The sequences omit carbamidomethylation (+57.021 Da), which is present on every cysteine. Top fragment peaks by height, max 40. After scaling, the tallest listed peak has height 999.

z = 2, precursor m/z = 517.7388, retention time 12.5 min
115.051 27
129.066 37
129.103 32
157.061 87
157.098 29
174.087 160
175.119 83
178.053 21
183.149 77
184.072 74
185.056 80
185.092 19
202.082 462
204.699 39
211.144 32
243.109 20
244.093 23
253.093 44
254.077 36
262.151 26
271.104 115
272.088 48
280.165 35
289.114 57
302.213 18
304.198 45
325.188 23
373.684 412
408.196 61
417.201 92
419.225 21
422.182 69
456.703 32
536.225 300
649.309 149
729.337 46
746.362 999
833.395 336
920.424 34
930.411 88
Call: NSSPINCSR
How sure: confident, 99%
Runners-up: none
Formula: C39H67N15O16S
Theoretical neutral mass: 1033.4611 Da
Precursor error: +1.9 ppm
Share of listed intensity explained: 86%
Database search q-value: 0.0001
Protein: ETS-related transcription factor Elf-2 (ELF2, Q15723)
Protein positions: 342-350
Measured neutral mass: 1033.463 Da
Residues the ladder does not order: none
Fragment annotation: [(175.119, "y1"), (262.151, "y2"), (422.182, "y3"), (536.225, "y4"), (649.309, "y5"), (746.362, "y6"), (373.684, "y6²⁺"), (833.395, "y7"), (417.201, "y7²⁺"), (920.424, "y8"), (202.082, "b2"), (289.114, "b3"), (729.337, "y6-NH3"), (408.196, "y7-H2O²⁺"), (184.072, "b2-H2O"), (185.056, "b2-NH3"), (271.104, "b3-H2O"), (272.088, "b3-NH3"), (174.087, "a2"), (157.098, "int. SP-CO"), (183.149, "int. PI-CO"), (185.092, "int. SP"), (211.144, "int. PI"), (325.188, "int. PIN")]

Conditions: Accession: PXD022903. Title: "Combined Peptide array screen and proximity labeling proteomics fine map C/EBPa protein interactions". Organism: Homo sapiens. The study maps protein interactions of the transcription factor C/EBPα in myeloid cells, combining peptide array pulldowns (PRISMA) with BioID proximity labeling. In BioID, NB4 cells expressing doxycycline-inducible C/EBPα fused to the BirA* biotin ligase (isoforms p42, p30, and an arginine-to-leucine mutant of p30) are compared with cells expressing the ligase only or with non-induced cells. Recorded for this sample: strain: NB4; material: cells; extract: neutravidin pulldown of biotinylated proteins; method: BioID, label-free DDA, Q Exactive HF-X. enzyme=trypsin. Spectra were acquired by HCD fragmentation.